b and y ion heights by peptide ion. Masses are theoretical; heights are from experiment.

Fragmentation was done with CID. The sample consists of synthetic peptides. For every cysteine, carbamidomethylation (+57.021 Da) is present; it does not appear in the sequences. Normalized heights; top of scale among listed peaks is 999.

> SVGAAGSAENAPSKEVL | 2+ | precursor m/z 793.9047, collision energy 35
678.823 : 999 "b15^2+"
728.357 : 969 "b16^2+"
672.393 : 420 "y6"
915.417 : 280 "b11"
1201.606 : 110 "y12"
1356.639 : 110 "b15"
700.854 : 100 "y15^2+"
730.337 : 100 "b9"
986.515 : 80 "y9"
743.430 : 70 "y7"
1227.596 : 70 "b14"
601.294 : 60 "b8"
857.473 : 60 "y8"
1057.552 : 60 "y10"
1144.584 : 60 "y11"
750.389 : 50 "y16^2+"
844.380 : 50 "b10"
1272.643 : 50 "y13"
360.213 : 30 "y3"
386.203 : 30 "b5"
530.257 : 30 "b7"
614.302 : 30 "b14^2+"
1099.501 : 30 "b13"
315.166 : 20 "b4"
443.225 : 20 "b6"
488.308 : 20 "y4"
493.761 : 20 "y9^2+"
572.796 : 20 "y11^2+"
575.340 : 20 "y5"
1012.469 : 20 "b12"
231.170 : 10 "y2"
636.825 : 10 "y13^2+"
1400.702 : 10 "y15"

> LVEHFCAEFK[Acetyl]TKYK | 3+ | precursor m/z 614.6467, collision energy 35
815.390 : 999 "y12^2+"
750.869 : 300 "y11^2+"
986.440 : 170 "b8"
682.339 : 130 "y10^2+"
864.924 : 130 "y13^2+"
428.750 : 120 "y6^2+"
856.493 : 120 "y6"
848.414 : 100 "b13^2+"
857.397 : 100 "b7"
539.319 : 90 "y4"
608.805 : 80 "y9^2+"
709.424 : 80 "y5"
213.160 : 50 "b2"
985.535 : 50 "y7"
310.176 : 40 "y2"
479.261 : 40 "b4"
493.724 : 40 "b8^2+"
528.790 : 30 "y8^2+"
786.360 : 30 "b6"
342.202 : 20 "b3"
355.216 : 20 "y5^2+"
438.271 : 20 "y3"
652.311 : 20 "b10^2+"
766.882 : 20 "b12^2+"
1056.572 : 20 "y8"
1133.508 : 20 "b9"
626.330 : 10 "b5"
702.834 : 10 "b11^2+"
1303.614 : 10 "b10"

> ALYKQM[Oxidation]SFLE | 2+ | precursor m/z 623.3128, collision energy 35
549.786 : 999 "b9^2+"
985.481 : 739 "b8"
531.252 : 410 "y8^2+"
261.145 : 360 "y2"
493.244 : 320 "b8^2+"
1098.565 : 300 "b9"
751.381 : 290 "b6"
1061.497 : 280 "y8"
495.245 : 180 "y4"
898.434 : 180 "y7"
604.345 : 150 "b5"
838.413 : 140 "b7"
348.192 : 130 "b3"
770.339 : 110 "y6"
642.280 : 100 "y5"
476.287 : 70 "b4"
587.794 : 60 "y9^2+"
408.213 : 50 "y3"
185.128 : 40 "b2"
419.710 : 30 "b7^2+"

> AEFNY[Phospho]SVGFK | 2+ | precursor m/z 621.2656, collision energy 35
521.226 : 999 "y8^2+"
1041.444 : 250 "y8"
894.376 : 180 "y7"
780.333 : 90 "y6"
537.303 : 80 "y5"
351.203 : 70 "y3"
201.087 : 50 "b2"
705.228 : 40 "b5"
1095.418 : 30 "b9"
294.181 : 20 "y2"
348.155 : 20 "b3"
450.271 : 20 "y4"
585.747 : 20 "y9^2+"
891.328 : 20 "b7"
462.198 : 10 "b4"
948.350 : 10 "b8"

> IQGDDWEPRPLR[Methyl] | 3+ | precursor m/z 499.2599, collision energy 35
627.815 : 999 "y10^2+"
691.844 : 130 "y11^2+"
326.716 : 80 "y5^2+"
242.150 : 70 "b2"
484.277 : 70 "y7^2+"
541.791 : 40 "y8^2+"
414.198 : 20 "b4"
529.225 : 20 "b5"
599.304 : 20 "y9^2+"
391.238 : 10 "y6^2+"

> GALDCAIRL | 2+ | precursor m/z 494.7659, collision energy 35
429.219 : 999 "b8^2+"
288.203 : 709 "y2"
430.737 : 599 "y7^2+"
701.329 : 450 "b7"
747.382 : 330 "y6"
632.355 : 230 "y5"
472.324 : 210 "y4"
357.177 : 160 "b4"
401.287 : 140 "y3"
857.430 : 130 "b8"
466.255 : 110 "y8^2+"
242.150 : 90 "b3"
588.245 : 90 "b6"
517.208 : 70 "b5"
860.466 : 60 "y7"
374.195 : 30 "y6^2+"
316.681 : 10 "y5^2+"

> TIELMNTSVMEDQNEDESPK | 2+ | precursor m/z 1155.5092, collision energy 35
1321.521 : 999 "y11"
1061.438 : 410 "y9"
1190.481 : 400 "y10"
1507.622 : 330 "y13"
1420.590 : 220 "y12"
1722.712 : 180 "y15"
1608.669 : 160 "y14"
818.353 : 140 "y7"
1048.443 : 130 "y18^2+"
983.922 : 120 "y17^2+"
946.411 : 110 "y8"
989.497 : 100 "b9"
1120.538 : 80 "b10"
1249.580 : 80 "b11"
575.267 : 70 "y5"
803.397 : 70 "b7"
1979.821 : 70 "b17"
704.310 : 50 "y6"
1735.751 : 50 "b15"
1853.753 : 50 "y16"
457.266 : 40 "b4"
588.306 : 40 "b5"
927.380 : 40 "y16^2+"
1364.607 : 40 "b12"
1492.666 : 40 "b13"
331.198 : 30 "y3"
460.240 : 30 "y4"
702.349 : 30 "b6"
804.838 : 30 "y14^2+"
890.429 : 30 "b8"
1104.985 : 30 "y19^2+"
1850.778 : 30 "b16"
1606.709 : 20 "b14"

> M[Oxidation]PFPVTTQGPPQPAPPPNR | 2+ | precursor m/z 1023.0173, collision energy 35
580.320 : 999 "y5"
900.973 : 794 "y17^2+"
1127.596 : 666 "y11"
1070.574 : 563 "y10"
1465.714 : 563 "b14"
1653.871 : 563 "y16"
748.410 : 512 "y7"
827.439 : 359 "y16^2+"
1457.750 : 359 "y14"
1356.702 : 256 "y13"
975.460 : 179 "b9"
1255.654 : 154 "y12"
392.164 : 128 "b3"
1297.625 : 128 "b12"
588.285 : 102 "b5"
918.439 : 102 "b8"
483.267 : 77 "y4"
973.521 : 77 "y9"
876.469 : 51 "y8"
1800.939 : 51 "y17"
535.791 : 26 "y10^2+"
689.333 : 26 "b6"
729.378 : 26 "y14^2+"
790.380 : 26 "b7"
1072.513 : 26 "b10"
1556.818 : 26 "y15"